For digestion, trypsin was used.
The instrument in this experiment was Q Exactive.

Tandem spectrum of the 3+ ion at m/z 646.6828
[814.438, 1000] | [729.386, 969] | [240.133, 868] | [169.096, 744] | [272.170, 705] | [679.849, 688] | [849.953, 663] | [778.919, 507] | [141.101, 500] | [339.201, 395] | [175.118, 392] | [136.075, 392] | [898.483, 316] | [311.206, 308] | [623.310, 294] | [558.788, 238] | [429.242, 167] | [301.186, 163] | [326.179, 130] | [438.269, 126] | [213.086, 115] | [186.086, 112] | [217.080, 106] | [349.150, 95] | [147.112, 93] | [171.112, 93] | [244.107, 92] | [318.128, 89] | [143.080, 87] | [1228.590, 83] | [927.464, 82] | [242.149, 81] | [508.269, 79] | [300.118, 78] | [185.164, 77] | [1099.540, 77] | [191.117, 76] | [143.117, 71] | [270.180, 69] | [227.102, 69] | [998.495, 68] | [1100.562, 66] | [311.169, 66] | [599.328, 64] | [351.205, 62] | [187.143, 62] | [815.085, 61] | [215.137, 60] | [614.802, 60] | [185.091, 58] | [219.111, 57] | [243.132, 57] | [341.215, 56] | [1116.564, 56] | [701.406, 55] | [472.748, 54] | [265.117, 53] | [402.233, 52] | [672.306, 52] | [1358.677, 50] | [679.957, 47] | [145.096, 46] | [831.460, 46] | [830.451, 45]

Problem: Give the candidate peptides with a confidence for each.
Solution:
  AAPAAVVIETAGGEQELRR: 0.99

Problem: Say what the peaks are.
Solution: 141.101 = AP-CO internal; 143.080 = b2; 143.117 = AV-CO internal; 169.096 = AP internal; 171.112 = AV internal; 175.118 = y1; 186.086 = AGG internal; 215.137 = IE-CO internal; 240.133 = b3; 242.149 = AAV internal; 243.132 = IE internal; 270.180 = AVV internal; 311.169 = b4; 339.201 = PAAV internal; 341.215 = AAVV internal; 351.205 = y5²⁺; 438.269 = PAAVV internal; 472.748 = y8²⁺; 508.269 = y9²⁺; 558.788 = y10²⁺; 599.328 = y17³⁺; 614.802 = y11-NH3²⁺; 623.310 = y11²⁺; 679.849 = y12²⁺; 701.406 = y5; 729.386 = y13²⁺; 778.919 = y14²⁺; 814.438 = y15²⁺; 830.451 = y6; 831.460 = y6 isotope; 849.953 = y16²⁺; 898.483 = y17²⁺; 927.464 = y8-NH3; 998.495 = y9-NH3; 1099.540 = y10-NH3; 1116.564 = y10; 1228.590 = y11-NH3